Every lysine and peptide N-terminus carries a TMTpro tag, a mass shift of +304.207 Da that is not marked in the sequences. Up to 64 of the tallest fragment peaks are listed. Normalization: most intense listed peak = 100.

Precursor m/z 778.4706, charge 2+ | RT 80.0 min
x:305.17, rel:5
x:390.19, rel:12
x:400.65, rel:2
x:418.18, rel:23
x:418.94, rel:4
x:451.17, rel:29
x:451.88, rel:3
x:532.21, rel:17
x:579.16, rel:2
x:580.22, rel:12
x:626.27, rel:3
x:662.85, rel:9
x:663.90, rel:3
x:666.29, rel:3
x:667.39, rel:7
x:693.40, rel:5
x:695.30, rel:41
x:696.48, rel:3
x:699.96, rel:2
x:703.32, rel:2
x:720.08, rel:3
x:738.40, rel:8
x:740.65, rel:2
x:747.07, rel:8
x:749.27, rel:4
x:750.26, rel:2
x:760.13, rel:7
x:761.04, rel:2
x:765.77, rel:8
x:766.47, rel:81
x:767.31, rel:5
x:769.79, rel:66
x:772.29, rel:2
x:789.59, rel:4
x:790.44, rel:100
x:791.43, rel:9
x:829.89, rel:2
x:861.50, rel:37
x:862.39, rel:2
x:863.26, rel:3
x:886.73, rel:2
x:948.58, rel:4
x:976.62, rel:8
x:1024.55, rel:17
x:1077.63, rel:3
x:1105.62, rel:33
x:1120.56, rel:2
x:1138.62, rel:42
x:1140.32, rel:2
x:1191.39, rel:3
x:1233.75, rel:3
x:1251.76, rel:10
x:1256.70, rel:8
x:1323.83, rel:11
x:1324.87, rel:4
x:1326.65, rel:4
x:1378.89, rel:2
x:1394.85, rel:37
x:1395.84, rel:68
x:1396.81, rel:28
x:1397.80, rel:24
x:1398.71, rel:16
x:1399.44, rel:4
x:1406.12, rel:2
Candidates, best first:
1. LNYAPLEK: 0.99
Modifications: only the fixed ones | Theoretical neutral mass: 1554.9267 Da | Mass error: -0.0 ppm | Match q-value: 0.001 | Protein match: DNA-directed RNA polymerases I, II, and III subunit RPABC5 (Polr2l, P62876) | Observed mass: 1554.927 Da | Order not shown by the fragments: none
Labelled peaks:
x:305.17, rel:5, label:?
x:390.19, rel:12, label:a1
x:400.65, rel:2, label:?
x:418.18, rel:23, label:b1
x:418.94, rel:4, label:?
x:451.17, rel:29, label:y1
x:451.88, rel:3, label:?
x:532.21, rel:17, label:b2
x:579.16, rel:2, label:?
x:580.22, rel:12, label:y2
x:626.27, rel:3, label:?
x:662.85, rel:9, label:?
x:663.90, rel:3, label:?
x:666.29, rel:3, label:?
x:667.39, rel:7, label:a3
x:693.40, rel:5, label:y3
x:695.30, rel:41, label:b3
x:696.48, rel:3, label:b3 isotope
x:699.96, rel:2, label:?
x:703.32, rel:2, label:?
x:720.08, rel:3, label:?
x:738.40, rel:8, label:a4
x:740.65, rel:2, label:?
x:747.07, rel:8, label:?
x:749.27, rel:4, label:b4-NH3
x:750.26, rel:2, label:b4-NH3 isotope
x:760.13, rel:7, label:?
x:761.04, rel:2, label:?
x:765.77, rel:8, label:?
x:766.47, rel:81, label:b4
x:767.31, rel:5, label:b4 isotope
x:769.79, rel:66, label:prec-H2O^2+
x:772.29, rel:2, label:y4-H2O
x:789.59, rel:4, label:?
x:790.44, rel:100, label:y4
x:791.43, rel:9, label:y4 isotope
x:829.89, rel:2, label:?
x:861.50, rel:37, label:y5
x:862.39, rel:2, label:y5 isotope
x:863.26, rel:3, label:b5
x:886.73, rel:2, label:?
x:948.58, rel:4, label:a6
x:976.62, rel:8, label:b6
x:1024.55, rel:17, label:y6
x:1077.63, rel:3, label:a7
x:1105.62, rel:33, label:b7
x:1120.56, rel:2, label:y7-H2O
x:1138.62, rel:42, label:y7
x:1140.32, rel:2, label:?
x:1191.39, rel:3, label:?
x:1233.75, rel:3, label:?
x:1251.76, rel:10, label:?
x:1256.70, rel:8, label:?
x:1323.83, rel:11, label:?
x:1324.87, rel:4, label:?
x:1326.65, rel:4, label:?
x:1378.89, rel:2, label:?
x:1394.85, rel:37, label:?
x:1395.84, rel:68, label:?
x:1396.81, rel:28, label:?
x:1397.80, rel:24, label:?
x:1398.71, rel:16, label:?
x:1399.44, rel:4, label:?
x:1406.12, rel:2, label:?

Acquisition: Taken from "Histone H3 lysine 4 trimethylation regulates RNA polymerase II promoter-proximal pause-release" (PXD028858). This sample is of Mus musculus origin. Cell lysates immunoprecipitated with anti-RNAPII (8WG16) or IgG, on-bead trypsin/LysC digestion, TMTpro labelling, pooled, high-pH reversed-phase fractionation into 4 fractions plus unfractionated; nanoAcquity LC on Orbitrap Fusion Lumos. Peptides were produced with trypsin as the protease. Instrument = Orbitrap Fusion Lumos; fragmentation = CID. Fragment masses are of low resolution, good to about 0.5 m/z.